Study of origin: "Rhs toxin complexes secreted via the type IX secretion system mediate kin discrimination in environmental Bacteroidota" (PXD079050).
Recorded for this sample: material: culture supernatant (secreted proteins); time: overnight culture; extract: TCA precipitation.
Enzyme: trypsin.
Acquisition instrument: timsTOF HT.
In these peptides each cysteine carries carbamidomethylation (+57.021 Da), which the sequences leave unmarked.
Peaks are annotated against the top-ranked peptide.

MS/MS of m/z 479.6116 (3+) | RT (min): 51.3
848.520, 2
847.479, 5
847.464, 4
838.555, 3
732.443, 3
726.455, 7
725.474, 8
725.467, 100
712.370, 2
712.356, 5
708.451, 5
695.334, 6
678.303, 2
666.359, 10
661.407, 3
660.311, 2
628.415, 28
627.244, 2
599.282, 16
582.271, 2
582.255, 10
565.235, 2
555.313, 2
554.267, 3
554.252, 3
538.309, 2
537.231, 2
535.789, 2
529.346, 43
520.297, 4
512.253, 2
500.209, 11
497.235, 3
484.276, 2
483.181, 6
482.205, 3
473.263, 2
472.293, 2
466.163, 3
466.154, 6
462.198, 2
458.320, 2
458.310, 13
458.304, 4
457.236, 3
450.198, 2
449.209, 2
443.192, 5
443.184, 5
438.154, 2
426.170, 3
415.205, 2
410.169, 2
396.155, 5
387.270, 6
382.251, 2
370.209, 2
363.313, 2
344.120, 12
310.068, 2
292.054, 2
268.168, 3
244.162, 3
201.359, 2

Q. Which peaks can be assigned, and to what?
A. 387.27 (y3), 458.31 (y4), 529.35 (y5), 628.42 (y6), 725.47 (y7), 838.56 (y8), 344.12 (b3), 443.19 (b4), 500.21 (b5), 599.28 (b6), 712.36 (b7), 708.45 (y7-NH3), 426.17 (b4-NH3), 482.21 (b5-H2O), 483.18 (b5-NH3), 582.26 (b6-NH3), 695.33 (b7-NH3), 268.17 (int PVA)

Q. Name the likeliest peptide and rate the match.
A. NNDVGVIPVAALVR (confidence 99%)